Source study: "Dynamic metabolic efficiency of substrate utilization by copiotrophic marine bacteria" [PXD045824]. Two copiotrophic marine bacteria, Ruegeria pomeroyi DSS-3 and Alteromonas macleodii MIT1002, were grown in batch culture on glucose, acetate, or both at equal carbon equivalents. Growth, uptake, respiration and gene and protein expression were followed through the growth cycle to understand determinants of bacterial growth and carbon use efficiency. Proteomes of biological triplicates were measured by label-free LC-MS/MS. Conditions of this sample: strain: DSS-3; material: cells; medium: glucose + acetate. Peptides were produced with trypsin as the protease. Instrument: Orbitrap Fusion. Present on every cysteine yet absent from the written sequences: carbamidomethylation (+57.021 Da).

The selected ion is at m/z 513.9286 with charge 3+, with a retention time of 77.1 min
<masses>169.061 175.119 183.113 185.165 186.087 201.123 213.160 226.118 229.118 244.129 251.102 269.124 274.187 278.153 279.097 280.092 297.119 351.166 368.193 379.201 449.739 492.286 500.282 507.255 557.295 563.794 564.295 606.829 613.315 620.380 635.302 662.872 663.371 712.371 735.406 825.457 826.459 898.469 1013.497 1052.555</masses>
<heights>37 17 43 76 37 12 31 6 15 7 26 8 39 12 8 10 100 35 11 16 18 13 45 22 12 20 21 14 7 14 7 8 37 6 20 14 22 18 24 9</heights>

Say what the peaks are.
278.153 = y2 +MK, 379.201 = y3 +T, 492.286 = y4 +L, 620.380 = y5 +K, 735.406 = y6 +D, 898.469 = y7 +Y, 449.739 = y7++, 1013.497 = y8 +D, 507.255 = y8++, 563.794 = y9++ +L, 169.061 = b2-H2O, 297.119 = b3-H2O, 564.295 = y9++ 13C

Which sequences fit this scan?
EGQVLDYDKLTMK (prob. 99%)

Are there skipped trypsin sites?
1 (after K9).

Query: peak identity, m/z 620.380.
The m/z 620.380 peak is y5, meaning the last 5 residues (KLTMK), charge 1+.

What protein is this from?
DNA-directed RNA polymerase subunit alpha (rpoA, Q5LW32, Ruegeria pomeroyi), residues 191 to 203.